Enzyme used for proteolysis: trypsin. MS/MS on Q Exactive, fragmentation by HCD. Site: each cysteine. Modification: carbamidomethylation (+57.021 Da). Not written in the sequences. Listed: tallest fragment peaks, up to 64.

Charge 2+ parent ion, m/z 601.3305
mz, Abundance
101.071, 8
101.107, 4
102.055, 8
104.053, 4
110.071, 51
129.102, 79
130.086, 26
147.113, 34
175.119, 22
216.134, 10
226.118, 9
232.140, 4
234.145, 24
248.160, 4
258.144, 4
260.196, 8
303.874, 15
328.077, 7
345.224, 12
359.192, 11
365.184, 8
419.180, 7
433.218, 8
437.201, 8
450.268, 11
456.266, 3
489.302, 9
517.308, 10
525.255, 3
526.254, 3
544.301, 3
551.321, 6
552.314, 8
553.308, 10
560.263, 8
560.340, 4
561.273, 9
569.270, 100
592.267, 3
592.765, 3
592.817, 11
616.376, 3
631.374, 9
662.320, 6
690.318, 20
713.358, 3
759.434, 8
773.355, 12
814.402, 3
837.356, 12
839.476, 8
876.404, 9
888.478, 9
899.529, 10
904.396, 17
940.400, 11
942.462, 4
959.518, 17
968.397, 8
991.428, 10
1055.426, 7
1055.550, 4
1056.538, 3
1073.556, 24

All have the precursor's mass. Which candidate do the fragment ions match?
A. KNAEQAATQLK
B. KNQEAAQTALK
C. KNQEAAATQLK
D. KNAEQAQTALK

Option A.

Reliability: 0.99
Ions assigned:
m/z 129.10: y(1)-H2O
m/z 147.11: y(1)
m/z 130.09: y(1)-NH3
m/z 1073.56: y(10)
m/z 959.52: y(9)
m/z 592.82: p-NH3 2+
m/z 226.12: b(2)-NH3
m/z 631.37: y(6)
m/z 888.48: y(8)
m/z 489.30: y(4)
m/z 260.20: y(2)
m/z 759.43: y(7)
m/z 101.07: immonium Q
m/z 102.06: immonium E
m/z 942.46: b(9)
m/z 1055.55: b(10)
m/z 101.11: a(1)
m/z 560.34: y(5)
m/z 713.36: b(7)
m/z 814.40: b(8)
m/z 1056.54: y(10)-NH3
Likely co-fragmented peptide: RFEQEM[+15.9949]MSK (2+), giving y(2) 234.15, y(3) 365.18, b(3) 433.22, b(4) 561.27, b(5) 690.32, b(6) 837.36, b(7) 968.40, b(8) 1055.43